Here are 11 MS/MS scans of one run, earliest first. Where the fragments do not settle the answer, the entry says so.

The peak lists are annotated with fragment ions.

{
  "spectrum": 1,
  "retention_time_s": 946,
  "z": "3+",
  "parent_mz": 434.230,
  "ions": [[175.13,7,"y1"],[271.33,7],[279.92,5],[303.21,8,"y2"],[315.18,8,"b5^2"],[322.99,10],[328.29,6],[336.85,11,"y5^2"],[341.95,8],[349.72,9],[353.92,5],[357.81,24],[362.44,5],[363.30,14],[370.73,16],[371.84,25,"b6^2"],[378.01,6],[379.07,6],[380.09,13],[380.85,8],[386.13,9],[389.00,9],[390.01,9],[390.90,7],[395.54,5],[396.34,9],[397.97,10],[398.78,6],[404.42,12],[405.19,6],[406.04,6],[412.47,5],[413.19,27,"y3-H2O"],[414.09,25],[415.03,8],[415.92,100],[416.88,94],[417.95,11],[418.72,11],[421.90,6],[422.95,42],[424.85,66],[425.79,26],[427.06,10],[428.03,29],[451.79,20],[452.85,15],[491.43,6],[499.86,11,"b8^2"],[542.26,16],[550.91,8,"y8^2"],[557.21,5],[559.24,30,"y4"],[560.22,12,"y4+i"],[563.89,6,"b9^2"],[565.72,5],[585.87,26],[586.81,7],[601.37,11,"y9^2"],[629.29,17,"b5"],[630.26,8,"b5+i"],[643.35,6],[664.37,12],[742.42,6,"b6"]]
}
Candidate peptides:
1. VTHYQLQQQR - likely, 80%
2. other - long shot, 20%

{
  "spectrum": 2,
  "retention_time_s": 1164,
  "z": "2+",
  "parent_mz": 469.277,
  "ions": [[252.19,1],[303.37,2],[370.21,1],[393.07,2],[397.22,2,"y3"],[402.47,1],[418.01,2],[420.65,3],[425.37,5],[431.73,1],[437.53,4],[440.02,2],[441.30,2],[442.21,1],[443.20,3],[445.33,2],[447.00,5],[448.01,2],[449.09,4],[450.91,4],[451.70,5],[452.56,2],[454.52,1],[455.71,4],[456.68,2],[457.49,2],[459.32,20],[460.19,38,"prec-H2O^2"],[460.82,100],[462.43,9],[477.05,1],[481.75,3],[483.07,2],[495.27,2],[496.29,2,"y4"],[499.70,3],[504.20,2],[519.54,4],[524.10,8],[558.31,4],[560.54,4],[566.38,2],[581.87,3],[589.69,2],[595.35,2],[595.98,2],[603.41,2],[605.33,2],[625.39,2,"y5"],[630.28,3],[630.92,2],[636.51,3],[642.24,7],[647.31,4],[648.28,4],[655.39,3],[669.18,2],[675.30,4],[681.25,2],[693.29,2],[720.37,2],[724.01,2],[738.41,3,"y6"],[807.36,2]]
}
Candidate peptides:
1. QAIEVHIK - long shot, 30%
2. other - likely, 70%

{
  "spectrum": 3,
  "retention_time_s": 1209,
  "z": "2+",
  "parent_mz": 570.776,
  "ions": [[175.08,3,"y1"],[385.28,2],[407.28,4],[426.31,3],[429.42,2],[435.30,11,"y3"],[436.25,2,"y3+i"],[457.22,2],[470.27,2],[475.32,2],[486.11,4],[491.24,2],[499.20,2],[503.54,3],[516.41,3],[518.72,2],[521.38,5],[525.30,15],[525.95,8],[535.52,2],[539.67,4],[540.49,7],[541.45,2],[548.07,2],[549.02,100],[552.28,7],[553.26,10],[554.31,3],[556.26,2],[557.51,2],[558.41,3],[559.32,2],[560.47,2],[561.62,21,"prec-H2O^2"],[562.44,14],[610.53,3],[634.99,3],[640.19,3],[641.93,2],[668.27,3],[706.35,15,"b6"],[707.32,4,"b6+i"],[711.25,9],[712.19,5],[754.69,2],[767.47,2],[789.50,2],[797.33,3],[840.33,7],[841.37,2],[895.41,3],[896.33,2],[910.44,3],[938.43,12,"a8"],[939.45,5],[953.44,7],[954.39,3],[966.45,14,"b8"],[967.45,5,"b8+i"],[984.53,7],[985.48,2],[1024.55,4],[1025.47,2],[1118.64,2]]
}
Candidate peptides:
1. ADKNYNPYR - toss-up, 50%
2. other - toss-up, 50%

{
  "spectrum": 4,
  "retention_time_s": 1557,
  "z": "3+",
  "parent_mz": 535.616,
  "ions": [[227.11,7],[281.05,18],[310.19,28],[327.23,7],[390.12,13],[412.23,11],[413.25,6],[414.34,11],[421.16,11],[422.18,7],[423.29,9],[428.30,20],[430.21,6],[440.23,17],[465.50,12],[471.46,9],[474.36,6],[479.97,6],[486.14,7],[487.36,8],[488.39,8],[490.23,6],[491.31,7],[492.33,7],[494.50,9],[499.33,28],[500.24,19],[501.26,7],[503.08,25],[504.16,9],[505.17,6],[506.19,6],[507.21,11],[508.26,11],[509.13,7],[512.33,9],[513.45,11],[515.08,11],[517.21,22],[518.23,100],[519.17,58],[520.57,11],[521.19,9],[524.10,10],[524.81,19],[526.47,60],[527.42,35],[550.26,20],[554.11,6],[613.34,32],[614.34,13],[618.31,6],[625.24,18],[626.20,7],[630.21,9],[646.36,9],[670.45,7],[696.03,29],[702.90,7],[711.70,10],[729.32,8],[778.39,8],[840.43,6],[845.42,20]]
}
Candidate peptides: unassigned

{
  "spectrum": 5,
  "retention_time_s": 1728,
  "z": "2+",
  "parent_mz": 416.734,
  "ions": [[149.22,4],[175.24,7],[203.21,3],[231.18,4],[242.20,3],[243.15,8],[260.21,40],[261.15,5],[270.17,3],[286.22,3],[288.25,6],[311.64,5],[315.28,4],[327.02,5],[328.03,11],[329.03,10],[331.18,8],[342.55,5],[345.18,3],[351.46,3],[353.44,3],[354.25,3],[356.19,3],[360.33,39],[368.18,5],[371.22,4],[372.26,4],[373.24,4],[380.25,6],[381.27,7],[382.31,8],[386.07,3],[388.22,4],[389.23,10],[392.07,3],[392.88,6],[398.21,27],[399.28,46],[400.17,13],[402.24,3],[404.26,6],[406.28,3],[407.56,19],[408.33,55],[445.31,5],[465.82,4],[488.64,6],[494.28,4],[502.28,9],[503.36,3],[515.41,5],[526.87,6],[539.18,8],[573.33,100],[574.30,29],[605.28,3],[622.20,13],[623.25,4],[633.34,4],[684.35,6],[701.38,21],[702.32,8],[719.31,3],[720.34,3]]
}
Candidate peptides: unassigned

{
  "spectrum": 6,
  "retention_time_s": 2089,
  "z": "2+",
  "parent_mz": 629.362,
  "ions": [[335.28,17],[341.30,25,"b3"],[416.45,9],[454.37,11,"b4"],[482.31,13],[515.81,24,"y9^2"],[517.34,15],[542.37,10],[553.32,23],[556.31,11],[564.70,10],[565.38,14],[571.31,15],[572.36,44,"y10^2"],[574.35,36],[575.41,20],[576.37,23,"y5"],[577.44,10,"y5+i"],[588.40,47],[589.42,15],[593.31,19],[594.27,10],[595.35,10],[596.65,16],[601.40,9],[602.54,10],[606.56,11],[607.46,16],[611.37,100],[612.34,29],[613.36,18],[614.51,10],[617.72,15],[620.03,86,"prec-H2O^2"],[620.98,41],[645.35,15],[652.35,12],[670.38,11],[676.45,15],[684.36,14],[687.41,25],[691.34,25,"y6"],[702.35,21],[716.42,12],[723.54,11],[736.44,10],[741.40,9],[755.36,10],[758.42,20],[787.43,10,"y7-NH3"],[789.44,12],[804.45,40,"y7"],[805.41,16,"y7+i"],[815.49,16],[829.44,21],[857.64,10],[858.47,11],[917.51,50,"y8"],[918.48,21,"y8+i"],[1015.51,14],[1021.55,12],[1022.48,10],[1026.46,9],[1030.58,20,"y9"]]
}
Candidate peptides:
1. NLLLLDSEGKR - very likely, 95%
PTMs: none
Formula: C54H96N16O18
Calculated mass: 1256.7089 Da
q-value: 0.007
Organism: Chlamydomonas reinhardtii

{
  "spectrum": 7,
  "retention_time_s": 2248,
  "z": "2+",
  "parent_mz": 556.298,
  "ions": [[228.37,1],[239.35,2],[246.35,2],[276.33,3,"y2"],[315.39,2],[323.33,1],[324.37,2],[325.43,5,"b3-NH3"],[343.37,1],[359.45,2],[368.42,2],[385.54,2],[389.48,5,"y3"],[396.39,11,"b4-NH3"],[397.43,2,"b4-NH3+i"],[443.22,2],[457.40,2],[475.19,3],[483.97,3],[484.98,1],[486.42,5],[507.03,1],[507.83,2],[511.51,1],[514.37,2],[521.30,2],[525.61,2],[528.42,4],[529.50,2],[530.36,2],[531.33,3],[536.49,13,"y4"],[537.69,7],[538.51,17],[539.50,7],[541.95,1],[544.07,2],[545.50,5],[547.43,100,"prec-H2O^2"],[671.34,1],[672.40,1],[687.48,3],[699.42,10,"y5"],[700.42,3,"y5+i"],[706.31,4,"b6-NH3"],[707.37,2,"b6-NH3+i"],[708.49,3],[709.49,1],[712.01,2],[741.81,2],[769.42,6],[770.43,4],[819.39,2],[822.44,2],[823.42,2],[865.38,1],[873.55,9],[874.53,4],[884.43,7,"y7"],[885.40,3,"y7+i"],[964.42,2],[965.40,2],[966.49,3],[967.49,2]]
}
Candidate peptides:
1. QVNAYFITR - very likely, 90%
PTMs: none
Formula: C51H78N14O14
Calculated mass: 1110.5822 Da
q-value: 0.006
Organism: Chlamydomonas reinhardtii

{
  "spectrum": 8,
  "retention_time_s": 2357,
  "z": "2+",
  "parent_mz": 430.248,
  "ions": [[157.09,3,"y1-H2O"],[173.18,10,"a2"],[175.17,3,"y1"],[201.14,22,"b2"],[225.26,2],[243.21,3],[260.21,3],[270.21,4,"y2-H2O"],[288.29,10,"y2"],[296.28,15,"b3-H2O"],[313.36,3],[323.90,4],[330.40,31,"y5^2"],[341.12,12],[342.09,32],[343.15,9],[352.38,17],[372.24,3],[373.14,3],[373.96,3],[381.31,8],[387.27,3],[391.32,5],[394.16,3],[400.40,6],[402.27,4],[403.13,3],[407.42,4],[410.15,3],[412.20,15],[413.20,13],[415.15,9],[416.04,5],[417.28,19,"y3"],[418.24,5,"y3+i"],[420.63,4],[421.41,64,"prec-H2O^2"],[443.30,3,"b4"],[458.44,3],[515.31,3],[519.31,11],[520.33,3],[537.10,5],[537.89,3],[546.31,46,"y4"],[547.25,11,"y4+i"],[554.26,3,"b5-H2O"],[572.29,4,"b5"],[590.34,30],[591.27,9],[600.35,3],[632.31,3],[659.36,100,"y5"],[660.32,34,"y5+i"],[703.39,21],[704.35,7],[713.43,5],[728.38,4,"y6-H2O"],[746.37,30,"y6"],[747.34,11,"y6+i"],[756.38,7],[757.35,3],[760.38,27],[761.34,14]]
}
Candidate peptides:
1. LSLEELR - very likely, 90%
PTMs: none
Formula: C37H66N10O13
Calculated mass: 858.4811 Da
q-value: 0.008
Organism: Chlamydomonas reinhardtii

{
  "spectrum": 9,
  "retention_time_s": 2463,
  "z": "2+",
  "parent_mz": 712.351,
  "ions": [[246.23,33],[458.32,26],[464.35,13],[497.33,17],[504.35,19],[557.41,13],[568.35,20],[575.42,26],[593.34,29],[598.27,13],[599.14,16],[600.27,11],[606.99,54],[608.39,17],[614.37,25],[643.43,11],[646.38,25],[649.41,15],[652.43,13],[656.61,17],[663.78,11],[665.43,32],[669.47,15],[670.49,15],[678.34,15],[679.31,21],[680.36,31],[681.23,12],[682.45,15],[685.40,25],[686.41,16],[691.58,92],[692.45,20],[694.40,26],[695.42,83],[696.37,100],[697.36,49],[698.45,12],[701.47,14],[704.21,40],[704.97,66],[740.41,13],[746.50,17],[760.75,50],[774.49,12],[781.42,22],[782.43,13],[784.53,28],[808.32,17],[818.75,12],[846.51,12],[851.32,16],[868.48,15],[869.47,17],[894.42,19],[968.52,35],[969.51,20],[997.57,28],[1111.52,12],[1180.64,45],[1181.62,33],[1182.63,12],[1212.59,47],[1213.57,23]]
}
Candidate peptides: no reliable match

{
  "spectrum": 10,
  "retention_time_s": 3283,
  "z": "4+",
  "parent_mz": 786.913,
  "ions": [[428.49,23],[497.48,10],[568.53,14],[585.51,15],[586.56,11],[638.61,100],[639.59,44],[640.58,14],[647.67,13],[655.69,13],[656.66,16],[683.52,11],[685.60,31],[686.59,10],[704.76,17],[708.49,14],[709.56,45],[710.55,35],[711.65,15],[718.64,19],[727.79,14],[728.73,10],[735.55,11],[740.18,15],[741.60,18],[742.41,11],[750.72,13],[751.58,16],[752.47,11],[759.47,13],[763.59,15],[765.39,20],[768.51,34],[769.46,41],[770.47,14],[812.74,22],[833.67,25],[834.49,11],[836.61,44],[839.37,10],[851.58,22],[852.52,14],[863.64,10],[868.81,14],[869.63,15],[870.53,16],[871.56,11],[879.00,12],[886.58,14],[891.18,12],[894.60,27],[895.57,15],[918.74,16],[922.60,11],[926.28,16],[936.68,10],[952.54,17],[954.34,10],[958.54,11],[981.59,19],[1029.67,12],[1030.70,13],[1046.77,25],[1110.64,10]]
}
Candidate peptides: unassigned

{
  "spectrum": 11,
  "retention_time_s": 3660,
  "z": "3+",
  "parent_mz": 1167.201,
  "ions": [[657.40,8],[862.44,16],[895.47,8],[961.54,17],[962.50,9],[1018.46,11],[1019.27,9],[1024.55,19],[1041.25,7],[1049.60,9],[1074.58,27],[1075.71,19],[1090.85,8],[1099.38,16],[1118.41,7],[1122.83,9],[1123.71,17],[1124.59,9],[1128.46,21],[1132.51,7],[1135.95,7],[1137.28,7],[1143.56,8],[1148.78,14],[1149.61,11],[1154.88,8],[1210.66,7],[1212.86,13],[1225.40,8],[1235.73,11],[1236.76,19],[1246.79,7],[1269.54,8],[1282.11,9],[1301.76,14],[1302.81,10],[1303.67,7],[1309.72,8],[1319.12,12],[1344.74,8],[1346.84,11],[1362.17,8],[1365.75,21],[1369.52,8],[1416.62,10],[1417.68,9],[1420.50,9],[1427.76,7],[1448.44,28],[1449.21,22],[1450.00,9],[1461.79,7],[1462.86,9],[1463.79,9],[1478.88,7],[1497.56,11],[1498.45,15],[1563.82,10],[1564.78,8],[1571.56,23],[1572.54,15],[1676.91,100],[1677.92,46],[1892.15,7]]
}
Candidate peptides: no reliable match

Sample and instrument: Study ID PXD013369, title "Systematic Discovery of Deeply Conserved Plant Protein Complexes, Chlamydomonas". Material from Chlamydomonas reinhardtii was analysed. Recorded for this sample: run type: fraction series; material: whole cells; fraction: 50. The digest was prepared with trypsin. Fragmentation type: CID. Low-resolution MS/MS; allow 0.5 m/z on fragment masses.